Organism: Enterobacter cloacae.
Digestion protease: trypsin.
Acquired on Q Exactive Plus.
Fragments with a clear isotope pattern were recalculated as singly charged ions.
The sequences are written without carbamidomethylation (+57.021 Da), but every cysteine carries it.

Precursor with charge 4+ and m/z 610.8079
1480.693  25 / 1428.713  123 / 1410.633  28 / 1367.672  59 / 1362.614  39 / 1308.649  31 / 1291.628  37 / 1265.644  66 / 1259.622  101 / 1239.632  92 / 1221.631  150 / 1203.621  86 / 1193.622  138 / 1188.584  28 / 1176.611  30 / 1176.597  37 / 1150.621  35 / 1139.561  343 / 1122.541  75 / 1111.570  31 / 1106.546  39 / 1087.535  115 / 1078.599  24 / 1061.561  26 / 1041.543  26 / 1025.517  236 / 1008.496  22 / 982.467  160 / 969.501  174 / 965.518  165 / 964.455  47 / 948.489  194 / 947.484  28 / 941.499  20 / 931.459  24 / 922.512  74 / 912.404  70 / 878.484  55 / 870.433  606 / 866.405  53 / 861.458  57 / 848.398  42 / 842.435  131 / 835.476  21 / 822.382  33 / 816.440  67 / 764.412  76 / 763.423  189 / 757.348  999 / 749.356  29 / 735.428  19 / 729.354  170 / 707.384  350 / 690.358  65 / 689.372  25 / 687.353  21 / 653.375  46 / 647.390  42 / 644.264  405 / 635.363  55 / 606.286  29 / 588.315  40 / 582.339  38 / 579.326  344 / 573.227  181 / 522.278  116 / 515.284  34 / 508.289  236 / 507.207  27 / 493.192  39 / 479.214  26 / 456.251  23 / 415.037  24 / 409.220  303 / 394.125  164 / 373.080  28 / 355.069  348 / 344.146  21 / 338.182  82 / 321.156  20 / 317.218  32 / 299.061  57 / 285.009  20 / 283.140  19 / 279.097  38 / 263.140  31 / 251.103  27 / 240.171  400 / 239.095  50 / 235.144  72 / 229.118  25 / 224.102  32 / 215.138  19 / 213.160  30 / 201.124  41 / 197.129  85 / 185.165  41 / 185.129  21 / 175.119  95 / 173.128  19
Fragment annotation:
175.119,y1 +R
338.182,y2 +Y
409.220,y3 +A
508.289,y4 +V
579.326,y5 +A
707.384,y6 +Q
878.484,y7 +K[Carbamyl]
965.518,y8 +S
1078.599,y9 +L
1193.622,y10 +D
1308.649,y11 +D
842.435,y14^2+ +IVY
573.227,b5
644.264,b6 +A
757.348,b7 +L
870.433,b8 +I
969.501,b9 +V
1362.614,b12 +YDD
931.459,b16^2+
321.156,y2-17
690.358,y6-17
861.458,y7-17
948.489,y8-17
1176.597,y10-17
588.315,y10-18^2+
1291.628,y11-17
729.354,b13-18^2+
173.128,internal LS-28
185.129,internal AL
185.165,internal IV-28
201.124,internal LS
213.160,internal IV
229.118,internal DL
235.144,internal VY-28
251.103,internal YD-28
263.140,internal VY
279.097,internal YD
344.146,internal DDL
394.125,internal YDD
493.192,internal VYDD
507.207,internal YDDL
Interpretation: DRGEDALIVYDDLSK[Carbamyl]QAVAYR
Confidence: probable
Molecular formula: C105H166N30O37
Monoisotopic mass: 2439.2030 Da
Error: -0.2 ppm
Order taken from the database: D1-D5